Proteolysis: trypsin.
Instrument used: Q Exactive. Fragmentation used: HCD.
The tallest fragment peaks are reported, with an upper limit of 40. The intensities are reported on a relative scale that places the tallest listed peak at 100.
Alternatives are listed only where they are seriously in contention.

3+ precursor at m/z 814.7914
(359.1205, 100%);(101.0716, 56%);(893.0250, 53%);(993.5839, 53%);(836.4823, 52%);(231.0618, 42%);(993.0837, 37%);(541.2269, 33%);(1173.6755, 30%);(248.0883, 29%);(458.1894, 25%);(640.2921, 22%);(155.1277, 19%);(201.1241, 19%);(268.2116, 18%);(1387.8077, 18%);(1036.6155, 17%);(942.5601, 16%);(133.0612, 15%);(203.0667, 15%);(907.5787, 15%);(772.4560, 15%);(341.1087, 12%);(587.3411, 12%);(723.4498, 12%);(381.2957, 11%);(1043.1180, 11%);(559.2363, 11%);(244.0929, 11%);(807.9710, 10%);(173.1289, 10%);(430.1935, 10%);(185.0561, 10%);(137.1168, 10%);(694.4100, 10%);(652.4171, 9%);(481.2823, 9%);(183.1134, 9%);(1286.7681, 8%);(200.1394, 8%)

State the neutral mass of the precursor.
2441.352 Da, which is the difference m/z − 1.00728 multiplied by 3.

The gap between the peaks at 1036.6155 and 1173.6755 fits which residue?
Gap 137.0600: histidine (H), residue mass 137.0589.

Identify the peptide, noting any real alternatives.
DDQVTVIGAGVTLHEALAAAELLK(+8) (prob. 90%)

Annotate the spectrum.
155.1277 [y1], 268.2116 [y2], 381.2957 [y3], 652.4171 [y6], 723.4498 [y7], 907.5787 [y9], 1036.6155 [y10], 1173.6755 [y11], 587.3411 [y11++], 1286.7681 [y12], 1387.8077 [y13], 694.4100 [y13++], 772.4560 [y15++], 807.9710 [y16++], 836.4823 [y17++], 893.0250 [y18++], 942.5601 [y19++], 993.0837 [y20++], 231.0618 [b2], 359.1205 [b3], 458.1894 [b4], 559.2363 [b5], 137.1168 [y1-H2O], 341.1087 [b3-H2O], 541.2269 [b5-H2O], 640.2921 [b6-H2O], 203.0667 [a2], 430.1935 [a4], 173.1289 [VT-CO internal], 183.1134 [VT-H2O internal], 201.1241 [VT internal], 244.0929 [DQ internal], 101.0716 [imm. Q], 993.5839 [y20++ isotope]

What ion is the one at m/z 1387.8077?
The ion at m/z 1387.8077 is y13, corresponding to the last 13 residues (TLHEALAAAELLK), charge 1+.